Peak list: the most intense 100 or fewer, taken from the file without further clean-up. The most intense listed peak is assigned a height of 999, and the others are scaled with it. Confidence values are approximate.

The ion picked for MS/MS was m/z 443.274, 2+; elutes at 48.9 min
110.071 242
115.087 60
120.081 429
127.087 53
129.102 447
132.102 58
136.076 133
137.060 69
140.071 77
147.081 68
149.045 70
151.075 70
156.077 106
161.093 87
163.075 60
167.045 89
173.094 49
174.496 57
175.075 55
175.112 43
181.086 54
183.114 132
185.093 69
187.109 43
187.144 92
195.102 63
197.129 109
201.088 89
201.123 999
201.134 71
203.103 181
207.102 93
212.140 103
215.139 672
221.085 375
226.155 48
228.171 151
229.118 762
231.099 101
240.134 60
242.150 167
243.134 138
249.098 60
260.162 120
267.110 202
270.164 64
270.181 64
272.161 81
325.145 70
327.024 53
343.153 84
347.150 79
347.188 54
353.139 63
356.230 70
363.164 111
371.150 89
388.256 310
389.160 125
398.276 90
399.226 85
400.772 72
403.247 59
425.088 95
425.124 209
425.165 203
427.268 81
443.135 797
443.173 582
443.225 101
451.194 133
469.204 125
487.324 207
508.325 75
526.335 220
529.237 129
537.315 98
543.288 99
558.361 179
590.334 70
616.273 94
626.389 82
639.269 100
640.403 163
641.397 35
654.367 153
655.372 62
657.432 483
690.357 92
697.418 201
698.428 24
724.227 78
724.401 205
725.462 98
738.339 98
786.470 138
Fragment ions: y1 = 132.10; y2 = 260.16; y3 = 388.26; y4 = 487.32; y5 = 558.36; y6 = 657.43; y7 = 786.47; b2 = 229.12; b4 = 399.23; b6 = 626.39; y2-H2O = 242.15; y2-NH3 = 243.13; y6-NH3 = 640.40; a2 = 201.12; internal-VAV = 270.18; internal-VKQ = 356.23; internal-VAVK = 398.28; internal-AVKQ = 427.27
Proposed sequence: VEVAVKQI 0.85; alternatively VEVGIKQL 0.15
Modifications: none
Monoisotopic mass: 884.5331 Da
Matched intensity: 29%
Bond coverage: 7 of 7
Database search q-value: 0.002
Source protein: Acetoacetyl-CoA synthetase (AACS, Q86V21)
Taxon: Homo sapiens

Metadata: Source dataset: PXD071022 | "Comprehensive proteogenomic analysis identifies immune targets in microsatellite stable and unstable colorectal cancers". Species: Homo sapiens. The sample: material: primary tumor tissue (large intestine); clinical group: mucinous adenocarcinoma; extract: HLA class I peptides (W6/32 immunoprecipitation). The workflow contained no protease digestion step. Instrument for these spectra: Orbitrap Ascend.